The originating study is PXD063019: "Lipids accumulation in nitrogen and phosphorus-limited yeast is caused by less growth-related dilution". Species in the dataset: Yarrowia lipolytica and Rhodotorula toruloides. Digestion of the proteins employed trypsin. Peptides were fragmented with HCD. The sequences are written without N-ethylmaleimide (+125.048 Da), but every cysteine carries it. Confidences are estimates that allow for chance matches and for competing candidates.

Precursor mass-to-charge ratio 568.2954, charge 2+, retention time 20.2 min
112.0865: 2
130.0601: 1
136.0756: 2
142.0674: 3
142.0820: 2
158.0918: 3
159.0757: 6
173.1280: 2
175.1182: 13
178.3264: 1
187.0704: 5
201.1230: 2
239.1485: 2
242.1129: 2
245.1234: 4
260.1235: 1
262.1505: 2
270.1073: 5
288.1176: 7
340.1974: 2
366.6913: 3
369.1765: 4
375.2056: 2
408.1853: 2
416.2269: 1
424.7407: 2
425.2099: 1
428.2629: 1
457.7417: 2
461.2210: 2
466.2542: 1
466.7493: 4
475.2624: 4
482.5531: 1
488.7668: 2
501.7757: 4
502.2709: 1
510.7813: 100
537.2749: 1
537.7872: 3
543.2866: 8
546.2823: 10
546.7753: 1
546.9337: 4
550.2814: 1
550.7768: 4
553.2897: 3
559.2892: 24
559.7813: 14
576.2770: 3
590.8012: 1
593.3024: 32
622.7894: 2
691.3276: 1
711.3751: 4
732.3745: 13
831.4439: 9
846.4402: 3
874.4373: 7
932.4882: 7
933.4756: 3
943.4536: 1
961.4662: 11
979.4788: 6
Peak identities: y1 (175.12), y2 (262.15), y3 (425.21), y5 (593.30), y6++ (375.21), y7++ (424.74), y8++ (475.26), y9++ (510.78), b2 (187.07), b3 (288.12), b5 (543.29), b7 (711.38), b8 (874.44), b9 (961.47), y1-NH3 (158.09), y2-NH3 (245.12), y3-NH3 (408.19), y5-NH3 (576.28), y6-NH3 (732.37), y6-NH3++ (366.69), y7-NH3 (831.44), y7-NH3++ (416.23), y8-NH3 (932.49), y8-H2O++ (466.25), y8-NH3++ (466.75), y9-H2O++ (501.78), y9-NH3++ (502.27), b3-H2O (270.11), b4-H2O (369.18), b9-H2O (943.45), a2 (159.08), a3 (260.12), a8 (846.44), a9 (933.48), precursor-H2O++ (559.29), precursor-NH3++ (559.78), internal TV-CO (173.13), internal TV (201.12), internal ATVR (428.26), R-NH3 immonium (112.09), Y immonium (136.08)
Possible peptides: {"DATVRPAYSR": 0.99}
Calculated mass: 1134.5782 Da
Backbone bonds with an ion: 8 of 9
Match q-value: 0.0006
Observed mass: 1134.576 Da